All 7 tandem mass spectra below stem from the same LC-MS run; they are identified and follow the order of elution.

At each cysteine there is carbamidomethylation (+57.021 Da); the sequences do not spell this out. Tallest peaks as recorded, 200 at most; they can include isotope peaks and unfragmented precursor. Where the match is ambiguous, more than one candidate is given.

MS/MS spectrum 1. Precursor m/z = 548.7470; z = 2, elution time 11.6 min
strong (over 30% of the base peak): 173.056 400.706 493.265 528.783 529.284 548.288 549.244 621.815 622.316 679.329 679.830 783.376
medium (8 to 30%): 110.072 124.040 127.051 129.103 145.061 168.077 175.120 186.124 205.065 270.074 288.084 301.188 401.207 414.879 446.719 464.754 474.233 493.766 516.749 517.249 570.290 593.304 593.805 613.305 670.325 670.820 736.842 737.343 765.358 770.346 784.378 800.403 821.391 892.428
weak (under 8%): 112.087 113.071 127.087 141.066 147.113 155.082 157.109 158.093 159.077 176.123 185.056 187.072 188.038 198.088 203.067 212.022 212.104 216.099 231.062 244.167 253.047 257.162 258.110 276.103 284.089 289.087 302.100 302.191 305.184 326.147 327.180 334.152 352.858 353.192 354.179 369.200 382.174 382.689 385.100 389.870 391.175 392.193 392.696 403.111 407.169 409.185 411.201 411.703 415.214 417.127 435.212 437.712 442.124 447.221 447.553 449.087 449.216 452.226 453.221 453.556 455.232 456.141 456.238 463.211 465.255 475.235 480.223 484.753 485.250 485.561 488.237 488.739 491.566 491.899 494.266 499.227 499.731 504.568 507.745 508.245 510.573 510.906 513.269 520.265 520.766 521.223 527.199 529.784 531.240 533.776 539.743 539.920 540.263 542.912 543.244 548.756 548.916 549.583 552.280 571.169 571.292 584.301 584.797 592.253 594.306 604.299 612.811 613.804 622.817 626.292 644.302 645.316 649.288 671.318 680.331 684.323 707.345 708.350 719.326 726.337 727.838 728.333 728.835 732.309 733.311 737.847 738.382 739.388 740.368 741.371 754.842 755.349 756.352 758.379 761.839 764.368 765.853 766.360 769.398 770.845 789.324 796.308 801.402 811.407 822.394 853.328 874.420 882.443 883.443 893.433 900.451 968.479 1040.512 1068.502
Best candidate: GM[+15.9949]AGGHGPDGPK - 90%
Fragment matches:
mz,ion
110.072,immonium H
129.103,y1-18
141.066,b2-64
147.113,y1
205.065,b2
212.104,b3-64
244.167,y2
276.103,b3
301.188,y3
302.191,y3 M+1
326.147,b5-64
354.179,y7^2
382.689,y8^2
411.201,y9^2
411.703,y9^2 M+1
437.712,y10-18^2
446.719,y10^2
447.221,y10^2 M+1
513.269,y5
516.749,prec-64^2
517.249,prec-64^2 M+1
539.743,prec-18^2
552.280,y6-18
570.290,y6
571.292,y6 M+1
707.345,y7
708.350,y7 M+1
732.309,b9-64
733.311,b9-64 M+1
764.368,y8
796.308,b9
821.391,y9
822.394,y9 M+1
853.328,b10
874.420,y10-18
892.428,y10
893.433,y10 M+1

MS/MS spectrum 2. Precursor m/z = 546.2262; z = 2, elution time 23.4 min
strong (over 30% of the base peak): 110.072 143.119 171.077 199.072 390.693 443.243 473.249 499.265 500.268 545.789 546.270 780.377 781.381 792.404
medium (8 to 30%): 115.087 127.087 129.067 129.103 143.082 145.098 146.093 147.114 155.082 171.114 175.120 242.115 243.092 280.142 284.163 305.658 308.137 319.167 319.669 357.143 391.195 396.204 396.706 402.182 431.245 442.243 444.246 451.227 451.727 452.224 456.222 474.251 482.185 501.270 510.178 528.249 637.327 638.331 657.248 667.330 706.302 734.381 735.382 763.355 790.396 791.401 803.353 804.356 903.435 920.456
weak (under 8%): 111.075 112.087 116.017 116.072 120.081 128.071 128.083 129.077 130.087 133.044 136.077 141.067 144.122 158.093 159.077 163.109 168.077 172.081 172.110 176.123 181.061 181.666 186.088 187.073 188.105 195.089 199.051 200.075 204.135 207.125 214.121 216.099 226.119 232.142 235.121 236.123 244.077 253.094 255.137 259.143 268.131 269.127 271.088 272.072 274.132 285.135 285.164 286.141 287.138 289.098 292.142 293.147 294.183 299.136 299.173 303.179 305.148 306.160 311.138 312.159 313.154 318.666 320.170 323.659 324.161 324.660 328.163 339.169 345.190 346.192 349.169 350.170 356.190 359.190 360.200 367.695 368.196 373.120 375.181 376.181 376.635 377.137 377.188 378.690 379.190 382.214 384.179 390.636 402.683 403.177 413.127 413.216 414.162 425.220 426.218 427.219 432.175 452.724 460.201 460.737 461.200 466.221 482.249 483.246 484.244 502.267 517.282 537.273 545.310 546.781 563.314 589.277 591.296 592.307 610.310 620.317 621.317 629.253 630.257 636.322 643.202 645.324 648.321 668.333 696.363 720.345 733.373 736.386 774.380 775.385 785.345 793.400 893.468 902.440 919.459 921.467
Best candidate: QCPCDHFK - 90%
Fragment matches:
mz,ion
110.072,immonium H
111.075,immonium H M+1
120.081,immonium F
129.103,y1-18
130.087,y1-17
133.044,immonium C(cam)
147.114,y1
271.088,b2-18
272.072,b2-17
289.098,b2
294.183,y2
390.636,b6-18^2
402.182,y6^2
402.683,y6^2 M+1
431.245,y3
643.202,b5-18
706.302,y5
785.345,y6-18
803.353,y6
804.356,y6 M+1

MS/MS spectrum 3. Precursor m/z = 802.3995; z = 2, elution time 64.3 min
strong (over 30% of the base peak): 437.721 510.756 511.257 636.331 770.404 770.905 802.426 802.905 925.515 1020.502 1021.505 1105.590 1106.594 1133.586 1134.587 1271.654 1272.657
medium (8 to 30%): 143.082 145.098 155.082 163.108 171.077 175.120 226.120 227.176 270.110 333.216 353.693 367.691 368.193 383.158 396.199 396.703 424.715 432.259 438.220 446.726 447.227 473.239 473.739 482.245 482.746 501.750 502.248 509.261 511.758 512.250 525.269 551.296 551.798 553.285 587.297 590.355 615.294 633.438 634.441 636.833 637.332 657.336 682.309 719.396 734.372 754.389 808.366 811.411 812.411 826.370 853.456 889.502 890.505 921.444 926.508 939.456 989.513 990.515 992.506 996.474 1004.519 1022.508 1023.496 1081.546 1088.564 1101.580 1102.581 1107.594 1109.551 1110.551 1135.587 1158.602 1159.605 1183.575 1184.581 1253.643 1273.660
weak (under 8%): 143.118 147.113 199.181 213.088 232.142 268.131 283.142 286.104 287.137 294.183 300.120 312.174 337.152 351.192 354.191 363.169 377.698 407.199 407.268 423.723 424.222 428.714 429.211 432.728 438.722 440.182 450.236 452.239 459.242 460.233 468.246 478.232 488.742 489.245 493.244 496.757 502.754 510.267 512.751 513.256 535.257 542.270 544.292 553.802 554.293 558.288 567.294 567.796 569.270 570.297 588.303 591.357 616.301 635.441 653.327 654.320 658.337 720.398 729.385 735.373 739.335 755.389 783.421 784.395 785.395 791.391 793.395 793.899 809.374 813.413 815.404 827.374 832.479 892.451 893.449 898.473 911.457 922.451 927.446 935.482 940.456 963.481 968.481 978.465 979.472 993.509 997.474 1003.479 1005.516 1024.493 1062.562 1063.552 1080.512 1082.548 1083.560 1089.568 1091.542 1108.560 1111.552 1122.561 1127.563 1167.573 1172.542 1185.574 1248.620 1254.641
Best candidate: [-17.0265]-QPTPAHPVM[+15.9949]VDLSGR - 90%
Fragment matches:
mz,ion
175.120,y1
232.142,y2
407.199,b4
432.259,y4
437.721,y8-18^2
438.220,y8-18^2 M+1
438.722,y8-18^2 M+2
446.726,y8^2
447.227,y8^2 M+1
450.236,a5
478.232,b5
587.297,a6
588.303,a6 M+1
615.294,b6
616.301,b6 M+1
770.404,prec-64^2
770.905,prec-64^2 M+1
783.421,a8
793.395,y7
811.411,b8
812.411,b8 M+1
813.413,b8 M+2
892.451,y8
893.449,y8 M+1
925.515,y9-64
989.513,y9
990.515,y9 M+1
1108.560,y10-18
1109.551,y10-17
1110.551,y10-17 M+1
1111.552,y10-17 M+2
1172.542,b11

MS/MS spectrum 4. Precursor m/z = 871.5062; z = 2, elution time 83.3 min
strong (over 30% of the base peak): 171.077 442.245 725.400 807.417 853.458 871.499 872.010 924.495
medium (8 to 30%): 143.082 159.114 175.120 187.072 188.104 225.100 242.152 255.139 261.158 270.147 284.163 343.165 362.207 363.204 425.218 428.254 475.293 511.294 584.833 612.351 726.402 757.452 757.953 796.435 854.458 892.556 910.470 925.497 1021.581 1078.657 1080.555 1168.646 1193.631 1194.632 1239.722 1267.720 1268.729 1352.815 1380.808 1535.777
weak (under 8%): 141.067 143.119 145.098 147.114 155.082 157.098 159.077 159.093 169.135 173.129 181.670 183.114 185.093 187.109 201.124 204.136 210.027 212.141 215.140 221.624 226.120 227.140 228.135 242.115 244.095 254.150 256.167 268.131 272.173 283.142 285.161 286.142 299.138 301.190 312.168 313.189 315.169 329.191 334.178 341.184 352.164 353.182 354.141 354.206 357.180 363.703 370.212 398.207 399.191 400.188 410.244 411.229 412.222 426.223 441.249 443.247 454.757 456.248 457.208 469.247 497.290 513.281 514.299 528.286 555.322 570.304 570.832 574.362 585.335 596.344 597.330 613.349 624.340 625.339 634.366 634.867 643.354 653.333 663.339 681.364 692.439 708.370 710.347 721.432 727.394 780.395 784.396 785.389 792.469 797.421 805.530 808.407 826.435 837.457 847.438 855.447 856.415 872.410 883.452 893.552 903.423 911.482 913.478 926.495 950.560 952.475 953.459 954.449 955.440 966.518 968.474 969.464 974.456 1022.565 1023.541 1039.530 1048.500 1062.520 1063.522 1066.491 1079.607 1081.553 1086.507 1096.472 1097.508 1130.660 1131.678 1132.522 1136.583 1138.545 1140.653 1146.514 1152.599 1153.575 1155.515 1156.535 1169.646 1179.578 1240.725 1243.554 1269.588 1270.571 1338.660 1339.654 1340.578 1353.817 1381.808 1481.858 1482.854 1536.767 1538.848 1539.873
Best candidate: LDQRVPQIAFVITGGK - 99%
Fragment matches:
mz,ion
147.114,y1
187.109,y2-17
201.124,a2
204.136,y2
261.158,y3
313.189,QIA internal
357.180,b3
362.207,y4
410.244,PQIA internal
475.293,y5
511.294,b9^2
513.281,b4
574.362,y6
584.833,b10^2
585.335,b10^2 M+1
612.351,b5
613.349,b5 M+1
634.366,b11^2
634.867,b11^2 M+1
721.432,y7
757.452,y14^2
757.953,y14^2 M+1
792.469,y8
837.457,b7
950.560,b8
1021.581,b9
1130.660,y11
1140.653,a10
1168.646,b10
1169.646,b10 M+1
1239.722,a11
1240.725,a11 M+1
1267.720,b11
1268.729,b11 M+1
1352.815,a12
1353.817,a12 M+1
1380.808,b12
1381.808,b12 M+1
1481.858,b13
1482.854,b13 M+1

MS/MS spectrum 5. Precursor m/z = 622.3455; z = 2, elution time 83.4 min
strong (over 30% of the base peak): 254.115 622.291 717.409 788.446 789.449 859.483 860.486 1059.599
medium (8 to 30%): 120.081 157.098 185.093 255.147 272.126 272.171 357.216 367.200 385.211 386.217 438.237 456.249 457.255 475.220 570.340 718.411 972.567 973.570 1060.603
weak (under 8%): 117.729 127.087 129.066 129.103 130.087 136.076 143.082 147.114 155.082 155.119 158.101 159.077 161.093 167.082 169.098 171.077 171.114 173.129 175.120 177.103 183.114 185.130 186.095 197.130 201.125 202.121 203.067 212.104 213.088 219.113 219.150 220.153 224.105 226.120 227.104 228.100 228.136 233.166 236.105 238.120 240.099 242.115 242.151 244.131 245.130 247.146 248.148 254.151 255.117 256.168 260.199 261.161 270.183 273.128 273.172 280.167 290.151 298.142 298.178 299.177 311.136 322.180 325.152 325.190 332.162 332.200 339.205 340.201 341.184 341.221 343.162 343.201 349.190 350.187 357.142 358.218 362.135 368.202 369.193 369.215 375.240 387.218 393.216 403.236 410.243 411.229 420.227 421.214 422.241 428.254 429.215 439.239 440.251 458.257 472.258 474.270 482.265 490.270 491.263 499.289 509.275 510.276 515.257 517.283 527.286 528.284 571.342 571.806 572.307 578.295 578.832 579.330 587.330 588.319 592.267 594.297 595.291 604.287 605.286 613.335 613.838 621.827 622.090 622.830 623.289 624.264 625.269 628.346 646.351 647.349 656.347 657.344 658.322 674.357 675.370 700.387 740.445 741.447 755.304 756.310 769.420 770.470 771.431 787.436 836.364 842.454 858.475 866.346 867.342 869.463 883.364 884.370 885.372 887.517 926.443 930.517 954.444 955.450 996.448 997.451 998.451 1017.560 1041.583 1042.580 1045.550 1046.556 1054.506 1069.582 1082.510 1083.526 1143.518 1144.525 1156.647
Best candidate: SPSLAAFLANPR - 99%
Fragment matches:
mz,ion
120.081,immonium F
143.082,AA internal
157.098,a2
158.101,a2 M+1
167.082,b2-18
173.129,SL-28 internal
175.120,y1
183.114,SL-18 internal
185.093,b2
185.130,LA internal
186.095,b2 M+1
201.125,SL internal
212.104,NP internal
219.113,AF internal
233.166,FL-28 internal
244.131,a3
254.115,b3-18
255.117,b3-18 M+1
255.147,y2-17
256.168,LAA internal
261.161,FL internal
272.126,b3
272.171,y2
273.128,b3 M+1
273.172,y2 M+1
280.167,PSL-18 internal
290.151,AAF internal
298.178,PSL internal
332.200,AFL internal
343.201,SLAA internal
357.216,a4
358.218,a4 M+1
367.200,b4-18
368.202,b4-18 M+1
369.193,y3-17
369.215,PSLA internal
385.211,b4
386.217,y3
387.218,y3 M+1
403.236,LAAF internal
428.254,a5
438.237,b5-18
439.239,b5-18 M+1
440.251,PSLAA internal
456.249,b5
457.255,y4
458.257,y4 M+1
499.289,a6
509.275,b6-18
510.276,b6-18 M+1
527.286,b6
528.284,b6 M+1
570.340,y5
571.342,y5 M+1
578.832,y11^2
579.330,y11^2 M+1
656.347,b7-18
657.344,b7-18 M+1
674.357,b7
700.387,y6-17
717.409,y6
718.411,y6 M+1
787.436,b8
788.446,y7
789.449,y7 M+1
842.454,y8-17
858.475,b9
859.483,y8
860.486,y8 M+1
972.567,y9
973.570,y9 M+1
1041.583,y10-18
1042.580,y10-18 M+1
1059.599,y10
1060.603,y10 M+1
1069.582,b11
1156.647,y11

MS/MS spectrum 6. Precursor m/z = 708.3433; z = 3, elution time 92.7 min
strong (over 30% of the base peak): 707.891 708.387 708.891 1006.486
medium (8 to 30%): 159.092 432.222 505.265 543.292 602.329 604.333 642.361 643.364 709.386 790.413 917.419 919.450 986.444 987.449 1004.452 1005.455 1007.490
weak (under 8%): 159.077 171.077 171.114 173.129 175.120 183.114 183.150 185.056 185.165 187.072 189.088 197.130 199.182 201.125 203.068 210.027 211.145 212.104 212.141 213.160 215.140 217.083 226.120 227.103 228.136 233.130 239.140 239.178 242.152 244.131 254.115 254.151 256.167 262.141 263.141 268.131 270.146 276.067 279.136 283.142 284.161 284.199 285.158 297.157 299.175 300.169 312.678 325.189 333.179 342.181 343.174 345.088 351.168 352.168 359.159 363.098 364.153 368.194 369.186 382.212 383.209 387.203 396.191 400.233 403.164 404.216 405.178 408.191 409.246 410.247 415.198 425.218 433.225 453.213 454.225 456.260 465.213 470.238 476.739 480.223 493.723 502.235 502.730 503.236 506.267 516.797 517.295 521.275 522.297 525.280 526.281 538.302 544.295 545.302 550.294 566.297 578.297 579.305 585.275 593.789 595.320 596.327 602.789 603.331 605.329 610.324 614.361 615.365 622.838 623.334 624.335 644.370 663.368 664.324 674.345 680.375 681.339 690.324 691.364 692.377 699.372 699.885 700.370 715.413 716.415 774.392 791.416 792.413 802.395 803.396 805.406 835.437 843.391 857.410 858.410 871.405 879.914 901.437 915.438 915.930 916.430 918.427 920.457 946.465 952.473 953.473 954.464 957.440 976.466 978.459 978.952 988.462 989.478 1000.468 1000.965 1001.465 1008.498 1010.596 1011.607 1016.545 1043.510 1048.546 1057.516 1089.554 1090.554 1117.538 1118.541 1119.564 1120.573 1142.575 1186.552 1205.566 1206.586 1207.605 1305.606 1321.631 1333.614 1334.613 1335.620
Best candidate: RGELSVCDSISEWVTAADK - 99%
Fragment matches:
mz,ion
159.077,GE-28 internal
159.092,immonium W
173.129,LS-28 internal
183.114,LS-18 internal
185.056,DS-18 internal
187.072,GE internal
189.088,SE-28 internal
201.125,LS internal
203.068,DS internal
217.083,SE internal
244.131,y2-18
262.141,y2
263.141,b5-18^2
276.067,CD internal
312.678,b6-18^2
333.179,y3
343.174,b3
345.088,CDS-18 internal
359.159,TAAD internal
363.098,CDS internal
387.203,WVT internal
403.164,SEW internal
404.216,y4
415.198,EWV internal
456.260,b4
493.723,b9-18^2
502.235,SEWV internal
502.730,b9^2
503.236,b9^2 M+1
505.265,y5
506.267,y5 M+1
525.280,b5-18
526.281,b5-18 M+1
543.292,b5
544.295,b5 M+1
545.302,b5 M+2
593.789,b11-18^2
602.789,b11^2
604.333,y6
614.361,a6
615.365,a6 M+1
642.361,b6
643.364,b6 M+1
644.370,b6 M+2
774.392,a7
790.413,y7
791.416,y7 M+1
792.413,y7 M+2
802.395,b7
803.396,b7 M+1
917.419,b8
918.427,b8 M+1
919.450,y8
920.457,y8 M+1
986.444,b9-18
987.449,b9-18 M+1
1004.452,b9
1005.455,b9 M+1
1006.486,y9
1007.490,y9 M+1
1008.498,y9 M+2
1117.538,b10
1118.541,b10 M+1
1186.552,b11-18
1321.631,y12
1333.614,b12
1334.613,b12 M+1
1335.620,b12 M+2

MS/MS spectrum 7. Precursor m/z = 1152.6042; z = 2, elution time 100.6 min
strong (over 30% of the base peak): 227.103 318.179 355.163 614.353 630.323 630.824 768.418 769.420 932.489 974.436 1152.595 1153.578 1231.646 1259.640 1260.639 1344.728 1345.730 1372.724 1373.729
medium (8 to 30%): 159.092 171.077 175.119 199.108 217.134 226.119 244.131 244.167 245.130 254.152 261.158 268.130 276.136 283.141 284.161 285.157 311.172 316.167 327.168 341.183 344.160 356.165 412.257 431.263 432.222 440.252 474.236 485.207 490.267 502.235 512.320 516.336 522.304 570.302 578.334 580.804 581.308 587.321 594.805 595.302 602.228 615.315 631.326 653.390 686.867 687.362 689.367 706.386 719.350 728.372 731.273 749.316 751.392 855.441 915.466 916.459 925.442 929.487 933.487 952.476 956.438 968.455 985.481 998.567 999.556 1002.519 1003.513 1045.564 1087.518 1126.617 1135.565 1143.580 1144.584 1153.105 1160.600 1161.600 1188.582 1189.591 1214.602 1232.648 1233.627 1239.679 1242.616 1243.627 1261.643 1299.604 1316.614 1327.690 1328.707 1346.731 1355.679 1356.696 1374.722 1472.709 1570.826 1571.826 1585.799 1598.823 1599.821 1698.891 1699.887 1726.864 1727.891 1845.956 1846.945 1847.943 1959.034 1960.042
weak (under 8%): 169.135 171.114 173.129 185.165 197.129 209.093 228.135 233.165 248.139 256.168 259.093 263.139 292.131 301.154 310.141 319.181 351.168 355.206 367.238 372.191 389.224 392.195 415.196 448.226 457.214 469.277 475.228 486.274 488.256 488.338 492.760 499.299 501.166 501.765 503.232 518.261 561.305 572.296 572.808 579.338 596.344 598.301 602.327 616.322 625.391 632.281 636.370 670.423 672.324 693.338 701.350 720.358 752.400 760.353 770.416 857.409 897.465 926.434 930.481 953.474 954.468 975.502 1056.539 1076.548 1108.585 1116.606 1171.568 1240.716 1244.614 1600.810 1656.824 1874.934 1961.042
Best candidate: RFLVHDSFWALPEQFLGNK - 99%
Fragment matches:
mz,ion
159.092,immonium W
244.131,y2-17
261.158,y2
285.157,LGN internal
301.154,y3-17
318.179,y3
319.181,y3 M+1
355.163,PEQ internal
356.165,PEQ internal M+1
431.263,y4
488.338,a4
499.299,b4-17
502.235,PEQF internal
516.336,b4
518.261,EQFL internal
561.305,y5-17
578.334,y5
579.338,y5 M+1
594.805,b9^2
595.302,b9^2 M+1
615.315,PEQFL internal
616.322,PEQFL internal M+1
630.323,b10^2
630.824,b10^2 M+1
631.326,b10^2 M+2
636.370,b5-17
653.390,b5
686.867,b11^2
689.367,y6-17
706.386,y6
751.392,b6-17
752.400,b6-17 M+1
768.418,b6
769.420,b6 M+1
770.416,b6 M+2
915.466,y8-17
932.489,y8
933.487,y8 M+1
1002.519,b8
1045.564,y9
1116.606,y10
1171.568,b9-17
1231.646,a10
1232.648,a10 M+1
1242.616,b10-17
1243.627,b10-17 M+1
1259.640,b10
1260.639,b10 M+1
1261.643,b10 M+2
1344.728,a11
1345.730,a11 M+1
1346.731,a11 M+2
1372.724,b11
1373.729,b11 M+1
1374.722,b11 M+2
1570.826,a13
1571.826,a13 M+1
1598.823,b13
1599.821,b13 M+1
1600.810,b13 M+2
1698.891,a14
1699.887,a14 M+1
1726.864,b14

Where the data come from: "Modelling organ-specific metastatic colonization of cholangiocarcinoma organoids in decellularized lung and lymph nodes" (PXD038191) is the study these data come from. The sample was obtained from Homo sapiens. Sample conditions: material: decellularized lung tissue. Digestion protease: trypsin. Tandem mass spectra were obtained on Orbitrap Fusion Lumos by means of HCD fragmentation.